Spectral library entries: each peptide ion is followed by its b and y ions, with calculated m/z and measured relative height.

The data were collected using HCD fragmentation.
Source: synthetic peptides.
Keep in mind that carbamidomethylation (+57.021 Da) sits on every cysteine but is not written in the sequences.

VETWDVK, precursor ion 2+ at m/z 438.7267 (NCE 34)
<peaks>
	147.1128;748 "y1"
	229.1183;488 "b2"
	246.1812;999 "y2"
	330.1660;59 "b3"
	361.2082;449 "y3"
	547.2875;222 "y4"
	648.3351;768 "y5"
	777.3777;442 "y6"
</peaks>

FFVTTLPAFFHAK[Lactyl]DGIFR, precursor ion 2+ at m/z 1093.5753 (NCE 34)
<peaks>
	175.1190;999 "y1"
	295.1441;504 "b2"
	394.2125;136 "b3"
	492.2929;738 "y4"
	495.2602;151 "b4"
	607.3198;110 "y5"
	690.8566;103 "y11++"
	1015.5320;165 "y8"
	1162.6003;141 "y9"
	1477.7587;740 "y12"
</peaks>

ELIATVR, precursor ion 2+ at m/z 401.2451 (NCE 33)
<peaks>
	175.1190;328 "y1"
	243.1339;117 "b2"
	274.1874;86 "y2"
	375.2350;338 "y3"
	446.2722;999 "y4"
	559.3562;579 "y5"
	672.4403;21 "y6"
</peaks>

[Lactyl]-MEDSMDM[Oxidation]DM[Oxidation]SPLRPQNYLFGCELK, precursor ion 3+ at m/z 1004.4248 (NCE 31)
<peaks>
	147.1128;999 "y1"
	260.1969;709 "y2"
	333.1115;160 "b2"
	389.2395;205 "y3"
	448.1384;73 "b3"
	549.2701;23 "y4"
	606.2916;182 "y5"
	684.8345;28 "y11++"
	867.9534;101 "y14++"
	984.9871;807 "y16++"
	1271.6089;60 "y10"
	1524.7628;65 "y12"
</peaks>

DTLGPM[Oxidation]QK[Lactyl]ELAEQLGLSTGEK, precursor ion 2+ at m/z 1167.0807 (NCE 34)
<peaks>
	147.1128;340 "y1"
	217.0819;201 "b2"
	333.1768;353 "y3"
	434.2245;505 "y4"
	521.2566;999 "y5"
	634.3406;306 "y6"
	691.3621;926 "y7"
	804.4462;358 "y8"
	932.5048;247 "y9"
	1061.5474;309 "y10"
	1132.5845;381 "y11"
	1245.6685;257 "y12"
	1374.7111;258 "y13"
</peaks>

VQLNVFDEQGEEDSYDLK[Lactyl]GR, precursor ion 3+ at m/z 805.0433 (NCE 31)
<peaks>
	175.1190;999 "y1"
	216.6319;60 "y3++"
	228.1343;937 "b2"
	232.1404;938 "y2"
	341.2183;211 "b3"
	412.2191;12 "y6++"
	432.2565;410 "y3"
	455.2613;263 "b4"
	513.2485;14 "y8++"
	545.3406;358 "y4"
	554.3297;217 "b5"
	642.2911;73 "y10++"
	660.3675;819 "y5"
	701.3981;255 "b6"
	816.4250;356 "b7"
	823.4308;592 "y6"
	910.4629;478 "y7"
	930.4001;129 "y15++"
	945.4677;114 "b8"
	1025.4899;390 "y8"
	1073.5262;43 "b9"
	1154.5323;311 "y9"
	1157.5271;39 "y19++"
	1283.5750;15 "y10"
	1340.5964;276 "y11"
	1468.6550;16 "y12"
	1597.6976;45 "y13"
</peaks>

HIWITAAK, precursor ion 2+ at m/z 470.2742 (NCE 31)
<peaks>
	147.1128;699 "y1"
	218.1499;338 "y2"
	251.1503;999 "b2"
	275.6605;3 "b4++"
	289.1870;175 "y3"
	390.2347;394 "y4"
	401.7447;3 "y7++"
	437.2296;198 "b3"
	503.3188;208 "y5"
	550.3137;113 "b4"
	651.3613;66 "b5"
	689.3981;938 "y6"
	722.3984;126 "b6"
	793.4355;76 "b7"
	802.4822;308 "y7"
</peaks>

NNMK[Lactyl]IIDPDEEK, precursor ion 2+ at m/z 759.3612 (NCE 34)
<peaks>
	147.1128;337 "y1"
	229.0931;444 "b2"
	276.1554;78 "y2"
	360.1336;256 "b3"
	560.2497;123 "b4"
	617.2777;999 "y5"
	673.3338;113 "b5"
	732.3046;195 "y6"
	845.3887;220 "y7"
	958.4728;272 "y8"
	1158.5889;145 "y9"
</peaks>

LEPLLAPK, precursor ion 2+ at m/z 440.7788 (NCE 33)
<peaks>
	147.1128;271 "y1"
	243.1339;384 "b2"
	244.1656;936 "y2"
	315.2027;426 "y3"
	319.7154;531 "y6++"
	428.2867;401 "y4"
	541.3708;270 "y5"
	638.4236;999 "y6"
	767.4662;33 "y7"
</peaks>

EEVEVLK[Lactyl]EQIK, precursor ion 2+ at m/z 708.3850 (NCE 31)
<peaks>
	147.1128;578 "y1"
	259.0925;908 "b2"
	260.1969;116 "y2"
	358.1609;282 "b3"
	388.2554;81 "y3"
	415.7527;21 "y6++"
	450.2397;15 "b7++"
	465.2870;67 "y7++"
	487.2035;153 "b4"
	514.7609;3 "b8++"
	517.2980;729 "y4"
	579.3425;72 "y9++"
	586.2719;57 "b5"
	643.8638;21 "y10++"
	717.4141;861 "y5"
	830.4982;999 "y6"
	899.4720;39 "b7"
	929.5666;773 "y7"
	1058.6093;622 "y8"
	1157.6776;216 "y9"
</peaks>

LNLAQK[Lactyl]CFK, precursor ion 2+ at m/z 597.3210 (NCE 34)
<peaks>
	147.1128;346 "y1"
	228.1343;999 "b2"
	294.1812;133 "y2"
	341.2183;192 "b3"
	654.3279;565 "y4"
</peaks>